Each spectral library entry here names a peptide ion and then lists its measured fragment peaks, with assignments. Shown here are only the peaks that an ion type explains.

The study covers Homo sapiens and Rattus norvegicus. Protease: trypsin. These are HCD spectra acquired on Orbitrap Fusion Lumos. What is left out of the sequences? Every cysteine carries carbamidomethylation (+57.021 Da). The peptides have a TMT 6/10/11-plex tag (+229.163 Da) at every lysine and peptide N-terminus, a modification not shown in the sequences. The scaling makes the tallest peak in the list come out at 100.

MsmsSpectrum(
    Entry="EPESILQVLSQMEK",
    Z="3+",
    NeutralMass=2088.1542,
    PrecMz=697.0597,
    ions={101.072: (8, "imm(Q)"), 173.130: (3, "internal-SI-CO"), 201.125: (4, "internal-SI"), 216.099: (5, "internal-SQ"), 230.172: (100, "intact tag"), 242.152: (13, "internal-LQ"), 331.220: (5, "a(1)+"), 359.215: (20, "b(1)+"), 373.710: (3, "y(4)-H2O++"), 376.278: (30, "y(1)+"), 487.312: (4, "y(2)-H2O+"), 505.322: (30, "y(2)+"), 585.312: (11, "b(3)+"), 636.363: (25, "y(3)+"), 644.350: (6, "a(4)+"), 654.335: (22, "b(4)-H2O+"), 672.345: (47, "b(4)+"), 747.397: (6, "y(4)-NH3+"), 757.435: (15, "a(5)+"), 764.424: (7, "y(4)+"), 767.418: (8, "b(5)-H2O+"), 785.430: (74, "b(5)+"), 851.455: (24, "y(5)+"), 870.520: (3, "a(6)+"), 898.515: (28, "b(6)+"), 964.540: (13, "y(6)+"), 998.576: (3, "a(7)+"), 1026.575: (26, "b(7)+"), 1125.643: (4, "b(8)+")}
)
Match confidence: very strong

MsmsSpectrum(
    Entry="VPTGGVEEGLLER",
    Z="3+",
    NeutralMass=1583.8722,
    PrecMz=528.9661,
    ions={102.056: (8, "imm(E)"), 175.120: (17, "y(1)+"), 230.172: (100, "intact tag"), 301.245: (10, "a(1)+"), 304.164: (5, "y(2)+"), 329.241: (30, "b(1)+"), 400.223: (4, "y(3)-NH3+"), 417.249: (12, "y(3)+"), 509.332: (3, "b(3)-H2O+"), 527.343: (3, "b(3)+"), 584.365: (5, "b(4)+"), 587.355: (22, "y(5)+"), 613.391: (5, "a(5)+"), 641.387: (41, "b(5)+"), 698.386: (3, "y(6)-H2O+"), 712.461: (7, "a(6)+"), 716.398: (15, "y(6)+"), 740.456: (8, "b(6)+"), 827.431: (5, "y(7)-H2O+"), 845.441: (15, "y(7)+"), 869.500: (4, "b(7)+")}
)
Match confidence: very strong

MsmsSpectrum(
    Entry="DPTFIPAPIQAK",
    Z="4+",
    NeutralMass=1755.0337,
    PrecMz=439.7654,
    ions={101.072: (5, "imm(Q)"), 120.082: (43, "imm(F)"), 141.103: (14, "internal-PA-CO"), 169.098: (22, "internal-PA"), 183.151: (42, "internal-IP-CO"), 211.146: (13, "internal-IP"), 230.172: (100, "intact tag"), 266.152: (6, "internal-PAP"), 339.205: (8, "internal-PIQ"), 345.199: (48, "b(1)+"), 376.278: (37, "y(1)+"), 379.237: (4, "internal-IPAP"), 393.260: (8, "y(5)++"), 442.253: (7, "b(2)+"), 447.316: (55, "y(2)+"), 515.307: (12, "a(3)+"), 525.291: (25, "b(3)-H2O+"), 543.302: (35, "b(3)+"), 557.367: (4, "y(3)-H2O+"), 558.349: (20, "y(3)-NH3+"), 575.376: (44, "y(3)+"), 662.376: (32, "a(4)+"), 672.360: (6, "b(4)-H2O+"), 688.460: (11, "y(4)+"), 690.371: (43, "b(4)+"), 785.514: (9, "y(5)+"), 803.456: (12, "b(5)+")}
)
Match confidence: very strong

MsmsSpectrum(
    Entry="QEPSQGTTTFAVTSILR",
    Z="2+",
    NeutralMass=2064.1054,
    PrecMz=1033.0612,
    ions={120.082: (13, "imm(F)"), 158.093: (9, "y(1)-NH3+"), 175.120: (46, "y(1)+"), 185.093: (10, "internal-PS"), 201.125: (5, "internal-VT"), 230.172: (89, "intact tag"), 271.178: (15, "y(2)-NH3+"), 288.205: (8, "y(2)+"), 295.142: (9, "internal-PSQ-H2O"), 313.153: (11, "internal-PSQ"), 330.236: (61, "a(1)+"), 358.231: (100, "b(1)+"), 370.175: (5, "internal-PSQG"), 401.290: (6, "y(3)+"), 459.280: (58, "a(2)+"), 470.245: (5, "b(2)-NH3+"), 487.275: (85, "b(2)+"), 488.321: (10, "y(4)+"), 584.328: (7, "b(3)+"), 589.370: (12, "y(5)+"), 643.366: (7, "a(4)+"), 671.363: (11, "b(4)+"), 688.440: (6, "y(6)+"), 759.477: (12, "y(7)+"), 771.424: (9, "a(5)+"), 799.420: (18, "b(5)+"), 856.442: (11, "b(6)+"), 906.547: (13, "y(8)+"), 957.491: (11, "b(7)+"), 1007.595: (12, "y(9)+"), 1058.538: (6, "b(8)+"), 1108.643: (11, "y(10)+"), 1141.577: (11, "b(9)-H2O+"), 1159.588: (10, "b(9)+"), 1209.692: (7, "y(11)+"), 1266.714: (20, "y(12)+"), 1306.652: (6, "b(10)+"), 1377.688: (8, "b(11)+"), 1394.772: (6, "y(13)+"), 1481.805: (10, "y(14)+"), 1560.847: (8, "y(15)-H2O+"), 1578.859: (58, "y(15)+"), 1707.901: (8, "y(16)+")}
)
Match confidence: very strong

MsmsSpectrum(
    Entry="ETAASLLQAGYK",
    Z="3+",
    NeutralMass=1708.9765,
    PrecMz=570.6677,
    ions={101.072: (8, "imm(Q)"), 136.077: (13, "imm(Y)"), 172.109: (4, "internal-QA-CO"), 200.104: (4, "internal-QA"), 230.172: (46, "intact tag"), 242.152: (7, "internal-LQ"), 359.215: (9, "b(1)+"), 376.278: (54, "y(1)+"), 460.264: (10, "b(2)+"), 503.307: (3, "a(3)+"), 531.301: (20, "b(3)+"), 539.343: (24, "y(2)+"), 574.343: (3, "a(4)+"), 596.365: (60, "y(3)+"), 602.339: (37, "b(4)+"), 661.376: (9, "a(5)+"), 667.402: (46, "y(4)+"), 671.361: (59, "b(5)-H2O+"), 689.371: (100, "b(5)+"), 774.461: (11, "a(6)+"), 778.435: (16, "y(5)-NH3+"), 784.446: (29, "b(6)-H2O+"), 795.462: (10, "y(5)+"), 802.456: (53, "b(6)+"), 908.544: (2, "y(6)+"), 915.541: (15, "b(7)+")}
)
Match confidence: very strong